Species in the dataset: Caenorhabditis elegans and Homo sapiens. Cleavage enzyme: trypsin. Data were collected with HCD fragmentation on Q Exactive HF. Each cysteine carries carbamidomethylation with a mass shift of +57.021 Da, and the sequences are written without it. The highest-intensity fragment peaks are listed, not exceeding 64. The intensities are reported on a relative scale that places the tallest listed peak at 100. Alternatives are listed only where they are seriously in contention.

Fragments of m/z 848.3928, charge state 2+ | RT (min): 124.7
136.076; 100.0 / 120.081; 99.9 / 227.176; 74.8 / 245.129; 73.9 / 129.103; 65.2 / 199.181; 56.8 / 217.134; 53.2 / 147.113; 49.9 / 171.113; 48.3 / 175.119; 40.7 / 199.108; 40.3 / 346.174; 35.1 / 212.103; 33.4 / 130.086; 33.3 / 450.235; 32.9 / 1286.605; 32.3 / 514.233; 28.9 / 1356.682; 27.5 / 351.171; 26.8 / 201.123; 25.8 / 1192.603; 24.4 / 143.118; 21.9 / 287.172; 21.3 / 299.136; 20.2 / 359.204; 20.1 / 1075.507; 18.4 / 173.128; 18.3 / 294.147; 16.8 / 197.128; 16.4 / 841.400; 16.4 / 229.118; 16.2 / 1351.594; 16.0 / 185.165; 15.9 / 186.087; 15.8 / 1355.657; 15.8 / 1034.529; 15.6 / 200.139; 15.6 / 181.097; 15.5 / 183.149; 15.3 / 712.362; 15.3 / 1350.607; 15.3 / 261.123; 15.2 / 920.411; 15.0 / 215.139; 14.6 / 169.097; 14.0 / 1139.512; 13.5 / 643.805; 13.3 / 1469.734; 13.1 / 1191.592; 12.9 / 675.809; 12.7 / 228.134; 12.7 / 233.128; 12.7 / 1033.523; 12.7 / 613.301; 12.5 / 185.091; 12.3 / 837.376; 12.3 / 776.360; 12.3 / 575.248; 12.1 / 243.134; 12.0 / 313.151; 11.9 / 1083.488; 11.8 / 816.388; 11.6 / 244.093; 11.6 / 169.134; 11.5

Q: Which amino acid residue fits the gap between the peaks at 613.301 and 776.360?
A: Gap of 163.059 observed, consistent with residue mass 163.063 for tyrosine (Y).

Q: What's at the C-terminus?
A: K (lysine).

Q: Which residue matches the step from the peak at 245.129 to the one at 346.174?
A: Subtraction gives 101.045, which matches the residue mass of threonine (T) (101.048).

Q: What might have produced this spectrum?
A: FPTPNSFEYVYGM[Oxidation]K
Reliability: 99%

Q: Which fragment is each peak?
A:
147.11 y_1
294.15 y_2
351.17 y_3
514.23 y_4
613.30 y_5
776.36 y_6
1139.51 y_9
1350.61 y_11
675.81 y_11++
245.13 b_2
346.17 b_3
920.41 b_8
1083.49 b_9
129.10 y_1-H2O
130.09 y_1-NH3
287.17 y_3-CH4SO
450.24 y_4-CH4SO
712.36 y_6-CH4SO
1075.51 y_9-CH4SO
1286.61 y_11-CH4SO
643.81 y_11-CH4SO++
217.13 a_2
816.39 precursor-CH4SO++
299.14 internal PNS
313.15 internal TPN
575.25 internal PNSFE
120.08 imm. F
136.08 imm. Y

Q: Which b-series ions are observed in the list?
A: b2, b3, b8 and b9.

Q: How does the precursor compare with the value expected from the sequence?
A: We calculate m/z 848.3898, so the error is +3.5 ppm.

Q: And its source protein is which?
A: RRM domain-containing protein (nono-1, B3GWA1, Caenorhabditis elegans), residues 298 to 311.

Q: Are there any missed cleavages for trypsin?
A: Zero missed sites.